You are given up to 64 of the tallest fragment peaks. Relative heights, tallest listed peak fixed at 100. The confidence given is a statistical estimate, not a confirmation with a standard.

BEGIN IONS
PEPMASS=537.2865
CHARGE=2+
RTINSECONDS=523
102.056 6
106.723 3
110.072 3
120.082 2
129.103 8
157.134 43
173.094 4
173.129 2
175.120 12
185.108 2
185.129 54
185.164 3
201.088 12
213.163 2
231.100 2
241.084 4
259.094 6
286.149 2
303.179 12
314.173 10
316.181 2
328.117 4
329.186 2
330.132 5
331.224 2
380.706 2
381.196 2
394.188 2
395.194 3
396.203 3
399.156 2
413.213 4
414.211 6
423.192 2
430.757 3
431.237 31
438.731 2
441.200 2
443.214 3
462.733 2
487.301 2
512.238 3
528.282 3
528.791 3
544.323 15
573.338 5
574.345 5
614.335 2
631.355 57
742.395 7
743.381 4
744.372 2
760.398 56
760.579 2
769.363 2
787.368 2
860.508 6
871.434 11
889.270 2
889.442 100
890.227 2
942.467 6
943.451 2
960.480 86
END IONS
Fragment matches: 175.120 (y1 +R); 303.179 (y2 +Q); 431.237 (y3 +Q); 544.323 (y4 +I); 631.355 (y5 +S); 316.181 (y5++); 760.398 (y6 +E); 380.706 (y6++); 889.442 (y7 +E); 960.480 (y8 +A); 185.129 (b2 +IA); 314.173 (b3 +E); 443.214 (b4 +E); 286.149 (y2-NH3); 414.211 (y3-NH3); 742.395 (y6-H2O); 871.434 (y7-H2O); 942.467 (y8-H2O); 943.451 (y8-NH3); 512.238 (b5-H2O); 157.134 (a2); 528.282 (parent-H2O++); 173.094 (int AE-CO); 201.088 (int AE); 231.100 (int EE-CO); 241.084 (int EE-H2O); 259.094 (int EE); 329.186 (int SIQ); 330.132 (int AEE); 102.056 (Imm-E)
Likeliest peptide: IAEESIQQR (high)
Modifications: none
Molecular formula: C44H76N14O17
Theoretical neutral mass: 1072.5513 Da
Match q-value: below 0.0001
Observed mass: 1072.558 Da
Residues the ladder does not order: none

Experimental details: The sample is from Acididesulfobacillus acetoxydans. Conditions of this sample: strain: DSM 29876; material: cells; medium: anoxic basal medium with glycerol and yeast extract; time: mid-exponential phase; treatment: nitrate as electron acceptor (20 mM nitrate). The proteins underwent trypsin digestion. Spectra from Orbitrap Exploris 480, fragmentation method HCD.